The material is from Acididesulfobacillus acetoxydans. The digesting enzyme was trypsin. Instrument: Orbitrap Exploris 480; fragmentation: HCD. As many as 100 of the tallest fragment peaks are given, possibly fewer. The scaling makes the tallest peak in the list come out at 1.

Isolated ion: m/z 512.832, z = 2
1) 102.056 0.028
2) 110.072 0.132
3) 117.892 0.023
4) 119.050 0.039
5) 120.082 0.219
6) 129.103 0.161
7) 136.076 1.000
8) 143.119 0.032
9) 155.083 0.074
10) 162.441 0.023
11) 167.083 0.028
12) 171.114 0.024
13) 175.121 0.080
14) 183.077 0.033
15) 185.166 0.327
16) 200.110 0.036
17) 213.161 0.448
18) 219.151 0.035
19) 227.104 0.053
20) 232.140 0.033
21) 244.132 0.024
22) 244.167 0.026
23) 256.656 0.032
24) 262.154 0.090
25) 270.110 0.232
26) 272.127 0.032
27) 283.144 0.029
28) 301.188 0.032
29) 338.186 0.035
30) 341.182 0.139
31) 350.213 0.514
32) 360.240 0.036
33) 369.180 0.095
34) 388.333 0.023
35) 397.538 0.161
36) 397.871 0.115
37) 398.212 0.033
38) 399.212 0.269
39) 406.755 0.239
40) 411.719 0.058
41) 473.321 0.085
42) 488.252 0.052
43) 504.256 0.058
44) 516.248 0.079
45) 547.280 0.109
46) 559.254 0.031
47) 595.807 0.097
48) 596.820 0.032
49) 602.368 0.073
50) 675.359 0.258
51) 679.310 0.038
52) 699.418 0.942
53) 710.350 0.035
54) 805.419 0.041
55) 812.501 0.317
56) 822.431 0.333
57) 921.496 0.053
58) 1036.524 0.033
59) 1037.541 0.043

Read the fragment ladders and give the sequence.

With a charge of 2+, the precursor at m/z 512.832 amounts to 1023.649 Da as a neutral molecule.

The y series is read from the C-terminus and starts from water plus a proton (19.018):
y1 175.121: +156.103 = R
y2 232.140: +57.019 = G
y3 360.240: +128.100 = K
y4 473.321: +113.081 = L/I
y5 602.368: +129.047 = E
y6 699.418: +97.050 = P
y7 812.501: +113.083 = L/I
From the last y ion up to MH+: 212.16 = maybe L/I + V; order not shown

Partial sequence: <212.16>LPELKGR. Each L may be isoleucine.

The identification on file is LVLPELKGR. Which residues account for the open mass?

The gap of 212.16 is LV, calculated 212.152.
The peptide's calculated mass is 1023.644 Da.

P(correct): 99%
Assigned peaks: 699.418 y6+, 350.213 y6++, 213.161 b2+, 185.166 a2+, 812.501 y7+, 406.755 y7++, 473.321 y4+, 175.121 y1+, 602.368 y5+, 360.240 y3+, 232.140 y2+, 102.056 E immonium